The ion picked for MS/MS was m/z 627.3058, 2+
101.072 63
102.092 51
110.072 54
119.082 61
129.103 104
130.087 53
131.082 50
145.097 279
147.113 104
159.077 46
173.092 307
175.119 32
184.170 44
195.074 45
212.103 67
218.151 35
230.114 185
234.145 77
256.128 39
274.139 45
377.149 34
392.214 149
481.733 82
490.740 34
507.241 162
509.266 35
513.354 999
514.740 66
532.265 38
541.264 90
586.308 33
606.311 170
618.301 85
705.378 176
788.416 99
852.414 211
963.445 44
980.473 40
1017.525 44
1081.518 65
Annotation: 147.113 = y1 +K | 234.145 = y2 +S | 392.214 = y4 +GT | 507.241 = y5 +D | 606.311 = y6 +V | 705.378 = y7 +V | 852.414 = y8 +M(ox) | 980.473 = y9 +Q | 490.740 = y9^2 | 1081.518 = y10 +T | 541.264 = y10^2 | 173.092 = b2 +TA | 274.139 = b3 +T | 129.103 = y1-18 | 130.087 = y1-17 | 788.416 = y8-64 | 963.445 = y9-17 | 481.733 = y9-18^2 | 1017.525 = y10-64 | 509.266 = y10-64^2 | 256.128 = b3-18 | 145.097 = a2 | 618.301 = parent-18^2 | 131.082 = int(GT-28) | 159.077 = int(GT) | 212.103 = int(TQ-18) | 230.114 = int(TQ) | 377.149 = int(TQM(ox)) | 101.072 = imm. Q
Putative peptide: TATQM(ox)VVDGTSK 99%
Monoisotopic mass: 1252.5969 Da; Error: +0.1 ppm; Share of listed intensity explained: 67%; Bonds covered: 9 of 11; From protein: Glyceraldehyde-3-phosphate dehydrogenase (GAP, D7FSU9); Neutral mass: 1252.597 Da

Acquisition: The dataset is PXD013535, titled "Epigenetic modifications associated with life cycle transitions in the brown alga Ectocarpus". Sample species: Ectocarpus siliculosus. Experimental condition: strain: Ec32; material: histones from isolated nuclei; extract: acid-extracted histones, SDS-PAGE gel band, protease digest. Enzyme used for proteolysis: trypsin. Setup: Q Exactive HF-X, HCD.